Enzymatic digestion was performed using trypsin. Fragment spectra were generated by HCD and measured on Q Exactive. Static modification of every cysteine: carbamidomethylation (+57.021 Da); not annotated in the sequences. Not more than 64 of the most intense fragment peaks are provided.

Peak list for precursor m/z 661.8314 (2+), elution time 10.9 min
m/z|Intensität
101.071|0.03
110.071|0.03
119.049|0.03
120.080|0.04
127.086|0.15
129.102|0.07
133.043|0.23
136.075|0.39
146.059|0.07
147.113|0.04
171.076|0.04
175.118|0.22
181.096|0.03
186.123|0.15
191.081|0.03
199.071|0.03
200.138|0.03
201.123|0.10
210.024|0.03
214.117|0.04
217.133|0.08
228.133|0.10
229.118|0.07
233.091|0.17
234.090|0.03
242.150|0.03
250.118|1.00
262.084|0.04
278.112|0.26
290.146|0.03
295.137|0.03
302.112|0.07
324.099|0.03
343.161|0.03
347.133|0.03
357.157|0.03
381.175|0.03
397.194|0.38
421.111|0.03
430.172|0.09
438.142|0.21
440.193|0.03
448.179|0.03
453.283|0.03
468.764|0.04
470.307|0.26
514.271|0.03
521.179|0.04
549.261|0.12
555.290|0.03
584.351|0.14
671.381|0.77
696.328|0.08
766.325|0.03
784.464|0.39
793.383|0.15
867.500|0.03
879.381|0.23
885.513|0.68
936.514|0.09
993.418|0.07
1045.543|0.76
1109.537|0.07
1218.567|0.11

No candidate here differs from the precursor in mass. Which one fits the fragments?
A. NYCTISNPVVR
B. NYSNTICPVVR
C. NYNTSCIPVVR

Choice A, NYCTISNPVVR. Matching b and y ions: 9 for A, 4 for B and 4 for C.

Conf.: 0.99
Labelled peaks: imm C(cam) = 133.043; imm Y = 136.075; y1 = 175.118; internal IS = 201.123; internal CT-CO = 234.090; a2 = 250.118; internal CT = 262.084; b2 = 278.112; internal YC = 324.099; b3-NH3 = 421.111; b3 = 438.142; y4-NH3 = 453.283; y4 = 470.307; y9-H2O(2+) = 514.271; b4-H2O = 521.179; y5 = 584.351; y6 = 671.381; y7 = 784.464; y8-H2O = 867.500; y8 = 885.513; y9 = 1045.543